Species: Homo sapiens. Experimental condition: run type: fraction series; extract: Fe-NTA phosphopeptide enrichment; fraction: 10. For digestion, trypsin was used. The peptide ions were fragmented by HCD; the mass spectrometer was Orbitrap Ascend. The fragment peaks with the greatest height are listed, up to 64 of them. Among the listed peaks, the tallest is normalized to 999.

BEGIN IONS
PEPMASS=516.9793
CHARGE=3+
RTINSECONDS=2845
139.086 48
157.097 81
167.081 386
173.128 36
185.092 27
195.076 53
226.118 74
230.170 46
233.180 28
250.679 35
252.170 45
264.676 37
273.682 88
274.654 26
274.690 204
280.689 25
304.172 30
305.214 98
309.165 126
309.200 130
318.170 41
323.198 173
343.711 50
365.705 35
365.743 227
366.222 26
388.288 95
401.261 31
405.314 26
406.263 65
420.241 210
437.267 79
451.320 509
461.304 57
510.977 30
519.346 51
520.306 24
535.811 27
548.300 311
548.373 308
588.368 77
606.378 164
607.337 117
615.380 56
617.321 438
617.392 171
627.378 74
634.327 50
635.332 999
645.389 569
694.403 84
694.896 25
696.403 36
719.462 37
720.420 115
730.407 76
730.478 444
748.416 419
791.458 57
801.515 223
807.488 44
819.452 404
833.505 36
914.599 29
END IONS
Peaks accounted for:
- y1, 451.320
- y2, 548.373
- y2^2, 274.690
- y3, 617.392
- y3^2, 309.200
- y4, 730.478
- y4^2, 365.743
- y5, 801.515
- y5^2, 401.261
- y6, 914.599
- b1, 420.241
- b2, 548.300
- b3, 635.332
- b4, 748.416
- b5, 819.452
- b3-H2O, 617.321
- b4-H2O, 730.407
- a2, 520.306
- a3, 607.337
- a4, 720.420
- a5, 791.458
- precursor-H2O^3, 510.977
- internal-S[-18.0106]P-CO, 139.086
- internal-S[-18.0106]P, 167.081
- intact tag, 305.214
Call: [+304.2071]-DQSLALS[-18.0106]PK[+304.2071]
Certainty: probable
Modified residues: a TMTpro tag on the N-terminus, dehydration on S7 and a TMTpro tag on K9 | Formula: C57[13C]14H119N13[15N]4O20 | Mass error: -0.5 ppm | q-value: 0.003 | Protein's organism: Homo sapiens | Stretches of unproven order: none